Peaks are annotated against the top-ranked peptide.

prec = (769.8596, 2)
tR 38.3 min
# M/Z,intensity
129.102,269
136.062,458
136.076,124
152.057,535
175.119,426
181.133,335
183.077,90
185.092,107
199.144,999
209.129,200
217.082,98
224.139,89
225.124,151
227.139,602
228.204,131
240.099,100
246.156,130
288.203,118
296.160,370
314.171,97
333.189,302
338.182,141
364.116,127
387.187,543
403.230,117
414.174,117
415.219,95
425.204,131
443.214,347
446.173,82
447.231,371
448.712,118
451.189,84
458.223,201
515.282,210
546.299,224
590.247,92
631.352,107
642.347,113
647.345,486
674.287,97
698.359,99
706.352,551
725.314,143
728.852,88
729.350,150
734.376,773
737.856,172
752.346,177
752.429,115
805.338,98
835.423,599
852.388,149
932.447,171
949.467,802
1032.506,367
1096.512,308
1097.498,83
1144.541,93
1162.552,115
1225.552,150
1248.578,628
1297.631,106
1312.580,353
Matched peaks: 199.144: a2; 949.467: y9; 734.376: y7; 1248.578: y12-CH4SO; 227.139: b2; 835.423: y8; 647.345: y6; 175.119: y1; 447.231: y4; 296.160: b3-H2O; 1032.506: y10-CH4SO; 1312.580: y12; 443.214: b4; 1096.512: y10; 333.189: y3; 546.299: y5; 209.129: b2-H2O; 737.856: prec-CH4SO²⁺; 932.447: y9-NH3; 1225.552: y11; 425.204: b4-H2O; 246.156: y2; 364.116: int(SEM(ox)); 805.338: b7; 217.082: int(SE); 314.171: b3; 415.219: a4; 590.247: b5
Rank 1: (+26)-LSSEM(ox)NTSTVNSAR (fairly confident, 85%)
Modifications: an acetaldehyde adduct on the N-terminus and oxidation on M5; Monoisotopic mass: 1537.7042 Da; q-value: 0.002; Species: Homo sapiens; Order not shown by the fragments: L1-S2

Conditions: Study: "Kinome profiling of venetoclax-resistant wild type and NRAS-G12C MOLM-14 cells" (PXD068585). Sample from Homo sapiens. Sample details: strain: MOLM-14; material: cells; genotype: NRAS G12C; extract: multiplexed kinase inhibitor bead enrichment. Enzyme used for proteolysis: trypsin. Instrument and fragmentation method: Q Exactive HF, HCD.